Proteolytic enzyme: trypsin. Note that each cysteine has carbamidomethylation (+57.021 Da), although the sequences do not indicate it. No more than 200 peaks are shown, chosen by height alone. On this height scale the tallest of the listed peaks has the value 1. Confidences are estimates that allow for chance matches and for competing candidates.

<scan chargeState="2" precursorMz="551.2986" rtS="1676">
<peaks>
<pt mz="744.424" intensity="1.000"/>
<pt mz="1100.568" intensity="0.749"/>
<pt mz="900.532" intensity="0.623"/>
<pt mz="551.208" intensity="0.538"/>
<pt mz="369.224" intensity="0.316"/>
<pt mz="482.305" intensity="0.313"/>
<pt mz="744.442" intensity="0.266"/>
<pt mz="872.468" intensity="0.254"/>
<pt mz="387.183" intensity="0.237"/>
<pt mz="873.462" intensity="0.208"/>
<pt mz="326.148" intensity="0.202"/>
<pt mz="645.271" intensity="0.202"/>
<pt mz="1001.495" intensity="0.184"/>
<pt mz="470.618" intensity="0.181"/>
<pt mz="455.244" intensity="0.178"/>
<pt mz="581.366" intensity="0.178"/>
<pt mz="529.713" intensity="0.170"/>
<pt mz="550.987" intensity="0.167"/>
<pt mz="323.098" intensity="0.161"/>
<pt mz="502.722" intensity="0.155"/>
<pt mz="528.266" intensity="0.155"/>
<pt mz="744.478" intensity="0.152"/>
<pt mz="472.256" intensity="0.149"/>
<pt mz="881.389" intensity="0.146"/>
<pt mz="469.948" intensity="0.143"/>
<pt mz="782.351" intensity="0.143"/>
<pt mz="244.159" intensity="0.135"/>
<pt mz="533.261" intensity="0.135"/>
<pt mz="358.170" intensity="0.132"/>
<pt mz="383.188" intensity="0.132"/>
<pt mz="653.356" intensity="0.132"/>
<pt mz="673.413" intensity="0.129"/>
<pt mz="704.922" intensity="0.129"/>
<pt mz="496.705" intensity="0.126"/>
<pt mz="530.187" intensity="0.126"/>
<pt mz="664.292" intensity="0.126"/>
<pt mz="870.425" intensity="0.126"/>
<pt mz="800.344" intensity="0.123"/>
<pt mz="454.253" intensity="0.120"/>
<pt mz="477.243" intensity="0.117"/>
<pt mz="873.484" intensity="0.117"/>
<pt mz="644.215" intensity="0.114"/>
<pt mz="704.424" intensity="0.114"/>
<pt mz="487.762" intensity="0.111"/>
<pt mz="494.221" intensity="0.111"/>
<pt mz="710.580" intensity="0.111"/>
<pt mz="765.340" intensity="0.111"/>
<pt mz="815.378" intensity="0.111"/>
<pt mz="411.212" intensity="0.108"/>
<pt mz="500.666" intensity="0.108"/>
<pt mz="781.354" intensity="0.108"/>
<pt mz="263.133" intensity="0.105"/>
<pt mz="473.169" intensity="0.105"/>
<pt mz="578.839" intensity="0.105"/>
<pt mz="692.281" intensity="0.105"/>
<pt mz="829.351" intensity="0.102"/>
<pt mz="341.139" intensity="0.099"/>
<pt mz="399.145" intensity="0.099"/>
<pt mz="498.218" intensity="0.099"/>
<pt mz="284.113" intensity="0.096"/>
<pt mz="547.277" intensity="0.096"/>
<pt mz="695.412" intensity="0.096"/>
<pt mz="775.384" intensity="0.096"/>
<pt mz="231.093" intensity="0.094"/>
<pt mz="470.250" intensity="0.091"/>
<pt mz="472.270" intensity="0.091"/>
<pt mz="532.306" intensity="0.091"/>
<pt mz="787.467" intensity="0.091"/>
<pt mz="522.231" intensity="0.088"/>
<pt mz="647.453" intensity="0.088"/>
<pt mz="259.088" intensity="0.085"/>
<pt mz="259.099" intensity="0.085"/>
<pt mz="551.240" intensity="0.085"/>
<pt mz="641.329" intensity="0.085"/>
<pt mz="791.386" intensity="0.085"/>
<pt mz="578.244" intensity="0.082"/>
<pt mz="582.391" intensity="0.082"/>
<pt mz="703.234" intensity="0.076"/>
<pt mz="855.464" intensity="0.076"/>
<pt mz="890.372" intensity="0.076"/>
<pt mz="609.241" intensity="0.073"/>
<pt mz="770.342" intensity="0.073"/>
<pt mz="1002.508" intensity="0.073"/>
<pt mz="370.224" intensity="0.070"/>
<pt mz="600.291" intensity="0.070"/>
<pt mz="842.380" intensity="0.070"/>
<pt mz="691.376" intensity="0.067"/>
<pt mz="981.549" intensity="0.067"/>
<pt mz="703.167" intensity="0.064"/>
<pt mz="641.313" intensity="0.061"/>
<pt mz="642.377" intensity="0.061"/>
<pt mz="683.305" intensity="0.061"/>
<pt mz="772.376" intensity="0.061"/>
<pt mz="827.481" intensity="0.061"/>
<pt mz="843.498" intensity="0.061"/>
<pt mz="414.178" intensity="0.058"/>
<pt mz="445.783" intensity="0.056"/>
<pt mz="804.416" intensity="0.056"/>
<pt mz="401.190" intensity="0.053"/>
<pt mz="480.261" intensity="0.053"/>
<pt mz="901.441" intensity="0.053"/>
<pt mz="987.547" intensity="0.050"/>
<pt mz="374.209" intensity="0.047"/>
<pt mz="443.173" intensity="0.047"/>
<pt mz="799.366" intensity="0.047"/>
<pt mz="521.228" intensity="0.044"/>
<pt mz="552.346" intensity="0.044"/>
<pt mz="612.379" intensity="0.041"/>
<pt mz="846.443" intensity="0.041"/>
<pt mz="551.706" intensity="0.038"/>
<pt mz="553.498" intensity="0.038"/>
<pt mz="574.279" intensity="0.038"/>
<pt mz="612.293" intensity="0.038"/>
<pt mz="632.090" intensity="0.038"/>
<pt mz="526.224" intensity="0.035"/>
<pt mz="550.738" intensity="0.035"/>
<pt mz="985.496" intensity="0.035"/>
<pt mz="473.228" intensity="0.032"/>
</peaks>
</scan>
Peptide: NSGVYVLPPR, very high
Molecular formula: C50H80N14O14
Calculated monoisotopic mass: 1100.5978 Da
Mass error: -13.8 ppm
Measured neutral mass: 1100.583 Da
Stretches of unproven order: P8-R10
Fragment ions: 259.10 b3, 341.14 b4-NH3, 358.17 b4, 369.22 y3, 370.22 y3 13C, 482.31 y4, 521.23 b5, 581.37 y5, 744.44 y6, 843.50 y7, 900.53 y8, 987.55 y9